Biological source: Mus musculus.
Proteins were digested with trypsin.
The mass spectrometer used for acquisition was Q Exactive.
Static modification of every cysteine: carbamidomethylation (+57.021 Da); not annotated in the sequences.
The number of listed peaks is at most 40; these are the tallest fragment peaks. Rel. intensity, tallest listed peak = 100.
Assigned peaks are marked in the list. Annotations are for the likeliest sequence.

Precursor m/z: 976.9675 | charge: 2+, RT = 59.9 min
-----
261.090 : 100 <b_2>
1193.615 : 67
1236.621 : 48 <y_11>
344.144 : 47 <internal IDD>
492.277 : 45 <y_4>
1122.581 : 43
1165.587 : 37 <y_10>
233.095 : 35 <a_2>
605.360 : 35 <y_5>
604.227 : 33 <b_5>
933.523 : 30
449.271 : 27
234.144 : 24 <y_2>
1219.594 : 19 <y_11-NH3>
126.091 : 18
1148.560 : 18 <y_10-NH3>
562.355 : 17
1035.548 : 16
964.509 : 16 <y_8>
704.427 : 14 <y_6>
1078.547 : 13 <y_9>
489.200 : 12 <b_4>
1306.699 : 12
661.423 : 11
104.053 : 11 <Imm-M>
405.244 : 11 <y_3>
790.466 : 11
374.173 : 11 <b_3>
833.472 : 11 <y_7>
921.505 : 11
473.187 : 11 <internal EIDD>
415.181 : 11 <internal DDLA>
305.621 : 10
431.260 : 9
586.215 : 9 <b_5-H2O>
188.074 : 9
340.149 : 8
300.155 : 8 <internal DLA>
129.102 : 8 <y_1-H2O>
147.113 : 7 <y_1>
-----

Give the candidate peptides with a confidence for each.
MEIDDLASNMEVISK(carb)SK [high]

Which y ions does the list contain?
y1, y2, y3, y4, y5, y6, y7, y8, y9, y10 and y11.

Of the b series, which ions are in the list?
b2, b3, b4 and b5.

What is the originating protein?
Myosin-1 (Myh1, Q5SX40), residues 1233 to 1249.